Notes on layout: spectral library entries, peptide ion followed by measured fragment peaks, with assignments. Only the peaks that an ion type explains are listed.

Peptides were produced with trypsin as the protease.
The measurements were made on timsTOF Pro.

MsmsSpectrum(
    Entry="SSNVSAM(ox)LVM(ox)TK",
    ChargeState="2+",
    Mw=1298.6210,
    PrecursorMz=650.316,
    ms2={289.115: (10, "b3"), 301.151: (5, "internal SNV"), 360.184: (5, "a4"), 388.177: (5, "b4"), 395.193: (26, "y3"), 431.227: (6, "internal AM(ox)LV"), 457.199: (6, "b5-H2O"), 458.187: (9, "b5-NH3"), 494.264: (7, "y4"), 607.340: (15, "y5"), 754.373: (9, "y6"), 761.421: (33, "y7-CH4SO"), 825.416: (26, "y7"), 848.453: (70, "y8-CH4SO"), 888.401: (7, "b9-NH3"), 912.449: (100, "y8"), 993.500: (7, "y9-H2O"), 1011.516: (8, "y9")}
)
Probability correct: 0.99